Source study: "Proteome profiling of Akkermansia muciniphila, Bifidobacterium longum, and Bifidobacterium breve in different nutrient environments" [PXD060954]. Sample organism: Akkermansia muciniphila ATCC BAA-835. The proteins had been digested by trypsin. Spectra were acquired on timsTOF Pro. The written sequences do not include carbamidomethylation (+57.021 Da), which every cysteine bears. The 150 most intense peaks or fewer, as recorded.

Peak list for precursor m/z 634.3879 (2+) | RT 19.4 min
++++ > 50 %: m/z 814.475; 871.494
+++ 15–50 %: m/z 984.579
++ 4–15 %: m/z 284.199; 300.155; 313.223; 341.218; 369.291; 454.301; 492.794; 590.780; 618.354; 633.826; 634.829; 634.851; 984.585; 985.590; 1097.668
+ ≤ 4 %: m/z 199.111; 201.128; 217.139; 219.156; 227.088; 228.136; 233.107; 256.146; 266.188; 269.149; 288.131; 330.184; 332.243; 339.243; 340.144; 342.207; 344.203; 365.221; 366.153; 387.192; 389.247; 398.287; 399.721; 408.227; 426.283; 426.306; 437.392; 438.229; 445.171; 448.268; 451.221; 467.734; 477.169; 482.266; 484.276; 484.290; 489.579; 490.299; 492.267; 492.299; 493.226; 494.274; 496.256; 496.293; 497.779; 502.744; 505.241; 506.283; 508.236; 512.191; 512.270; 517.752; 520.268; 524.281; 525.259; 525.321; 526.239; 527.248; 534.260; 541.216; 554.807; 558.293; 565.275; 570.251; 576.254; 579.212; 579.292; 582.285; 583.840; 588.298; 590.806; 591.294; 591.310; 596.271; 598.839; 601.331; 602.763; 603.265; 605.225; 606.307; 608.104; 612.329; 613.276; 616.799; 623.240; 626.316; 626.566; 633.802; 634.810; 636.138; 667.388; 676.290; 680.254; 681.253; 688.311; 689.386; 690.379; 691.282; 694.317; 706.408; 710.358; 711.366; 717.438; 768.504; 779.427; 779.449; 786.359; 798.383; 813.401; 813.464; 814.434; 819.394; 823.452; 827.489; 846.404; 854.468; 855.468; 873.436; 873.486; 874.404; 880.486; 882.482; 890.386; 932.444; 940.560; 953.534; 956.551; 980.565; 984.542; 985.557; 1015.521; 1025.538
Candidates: {"GIILGPVQTTIR": 0.99}
PTMs: none
Chemical formula: C57H102N16O16
Intensity explained: 46%
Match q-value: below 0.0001
Protein: Uncharacterized protein (Amuc_0677, B2UPX9)
Location: 142-153
Organism: Akkermansia muciniphila
Order taken from the database: G1-I2, I11-R12
Interpreted peaks: 266.188: b3-H2O, 284.199: b3, 389.247: y3, 426.306: a5, 454.301: b5, 484.276: y9-NH3 2+, 490.299: y4, 492.794: y9 2+, 601.331: y5-NH3, 618.354: y5, 717.438: y6, 814.475: y7, 854.468: y8-NH3, 855.468: y8-NH3 iso1, 871.494: y8, 980.565: b10, 984.585: y9, 985.590: y9 iso1, 1097.668: y10